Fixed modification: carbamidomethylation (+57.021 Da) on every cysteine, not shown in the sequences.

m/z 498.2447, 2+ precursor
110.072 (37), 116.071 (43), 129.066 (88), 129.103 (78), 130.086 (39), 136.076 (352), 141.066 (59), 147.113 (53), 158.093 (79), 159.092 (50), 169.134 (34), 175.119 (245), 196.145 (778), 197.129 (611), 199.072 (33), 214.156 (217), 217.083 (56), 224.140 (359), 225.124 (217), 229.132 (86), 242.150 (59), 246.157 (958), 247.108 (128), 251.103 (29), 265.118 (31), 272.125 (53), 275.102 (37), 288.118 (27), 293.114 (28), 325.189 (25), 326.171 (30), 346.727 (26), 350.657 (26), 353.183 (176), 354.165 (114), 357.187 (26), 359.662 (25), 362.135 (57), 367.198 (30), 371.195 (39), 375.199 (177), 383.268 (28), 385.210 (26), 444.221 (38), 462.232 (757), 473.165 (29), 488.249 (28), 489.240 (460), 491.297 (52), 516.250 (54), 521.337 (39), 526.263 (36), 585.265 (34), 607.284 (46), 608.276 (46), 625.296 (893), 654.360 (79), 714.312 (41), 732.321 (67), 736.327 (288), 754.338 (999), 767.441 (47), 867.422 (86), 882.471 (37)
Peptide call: QLEYSEAR
Confidence in the match: 99%
PTMs: none
Elemental formula: C42H66N12O16
Precursor mass error: +2.9 ppm
Share of listed intensity explained: 72%
Cleavages seen: 7 of 7
Neutral mass: 994.475 Da
Order not fixed by the main ion series: none
Fragment annotation: 136.076 [immonium Y] | 158.093 [y1-NH3] | 175.119 [y1] | 199.072 [internal-SE-H2O] | 214.156 [a2] | 217.083 [internal-SE] | 224.140 [b2-H2O] | 225.124 [b2-NH3] | 229.132 [y2-NH3] | 242.150 [b2] | 246.157 [y2] | 251.103 [internal-YS] | 265.118 [internal-EY-CO] | 275.102 [internal-EY-H2O] | 288.118 [internal-SEA] | 293.114 [internal-EY] | 353.183 [b3-H2O] | 354.165 [b3-NH3] | 357.187 [y3-H2O] | 371.195 [b3] | 375.199 [y3] | 444.221 [y4-H2O] | 462.232 [y4] | 489.240 [p-H2O^2] | 516.250 [b4-H2O] | 607.284 [y5-H2O] | 625.296 [y5] | 732.321 [b6-H2O] | 736.327 [y6-H2O] | 754.338 [y6] | 867.422 [y7]

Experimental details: The sample analysed here came from Homo sapiens. Frag. method: HCD.